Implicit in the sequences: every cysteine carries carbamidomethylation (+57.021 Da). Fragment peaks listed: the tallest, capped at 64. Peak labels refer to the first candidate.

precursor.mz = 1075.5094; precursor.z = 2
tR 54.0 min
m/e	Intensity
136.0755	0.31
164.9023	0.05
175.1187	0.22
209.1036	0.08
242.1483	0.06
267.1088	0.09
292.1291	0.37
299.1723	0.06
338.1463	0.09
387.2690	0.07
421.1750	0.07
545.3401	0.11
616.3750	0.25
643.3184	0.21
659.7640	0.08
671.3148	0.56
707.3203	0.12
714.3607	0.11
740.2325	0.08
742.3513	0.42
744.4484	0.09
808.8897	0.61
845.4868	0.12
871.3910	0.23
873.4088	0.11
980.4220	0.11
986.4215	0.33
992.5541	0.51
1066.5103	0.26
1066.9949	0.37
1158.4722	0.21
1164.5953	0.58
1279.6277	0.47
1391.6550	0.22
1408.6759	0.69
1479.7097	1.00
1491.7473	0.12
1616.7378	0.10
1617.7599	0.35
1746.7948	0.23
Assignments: 175.12 -> y1+; 387.27 -> y3+; 545.34 -> y5+; 616.38 -> y6+; 845.49 -> y8+; 992.55 -> y9+; 1164.60 -> y11+; 1279.63 -> y12+; 1408.68 -> y13+; 1479.71 -> y14+; 808.89 -> y15++; 873.41 -> y16++; 292.13 -> b3+; 671.31 -> b6+; 742.35 -> b7+; 871.39 -> b8+; 986.42 -> b9+; 1158.47 -> b11+; 1391.66 -> y13-NH3+; 643.32 -> a6+; 714.36 -> a7+; 1066.51 -> parent-H2O++; 1066.99 -> parent-NH3++; 209.10 -> int. HA; 267.11 -> int. EH; 338.15 -> int. EHA; 421.18 -> int. GDFT; 136.08 -> immonium Y
Suggested sequence: AGYIEHAEDGDFTQAGTLVR
How sure: high, 99%
Precursor error: -1.6 ppm
Cleavages seen: 13 of 19
Neutral mass: 2149.004 Da

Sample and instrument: Proteins were cut into peptides with trypsin. Acquired on Q Exactive with HCD.